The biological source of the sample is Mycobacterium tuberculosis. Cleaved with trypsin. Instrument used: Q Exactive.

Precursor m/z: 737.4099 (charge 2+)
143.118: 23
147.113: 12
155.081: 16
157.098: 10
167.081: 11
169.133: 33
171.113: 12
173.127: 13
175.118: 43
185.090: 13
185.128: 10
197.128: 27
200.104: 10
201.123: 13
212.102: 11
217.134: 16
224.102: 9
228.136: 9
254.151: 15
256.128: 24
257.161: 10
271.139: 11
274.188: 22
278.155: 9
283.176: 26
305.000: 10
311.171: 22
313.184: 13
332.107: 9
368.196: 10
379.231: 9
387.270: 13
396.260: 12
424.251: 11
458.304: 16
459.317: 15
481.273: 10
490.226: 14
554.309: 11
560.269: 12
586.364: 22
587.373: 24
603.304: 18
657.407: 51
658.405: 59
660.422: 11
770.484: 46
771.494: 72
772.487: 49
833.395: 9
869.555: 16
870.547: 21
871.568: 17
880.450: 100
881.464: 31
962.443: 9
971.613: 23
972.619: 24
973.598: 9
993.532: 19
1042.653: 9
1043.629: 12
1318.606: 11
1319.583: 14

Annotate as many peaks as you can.
147.113  y(1) +K
278.155  y(2) +M
554.309  y(4) +YL
880.450  y(8)
993.532  y(9) +I
171.113  b(2) +GI
228.136  b(3) +G
481.273  b(6) +GPV
143.118  a(2)

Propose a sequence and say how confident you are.
GIGGPVIPASAYLMK
Estimated confidence: 0.99

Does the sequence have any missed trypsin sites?
Missed cleavages: none.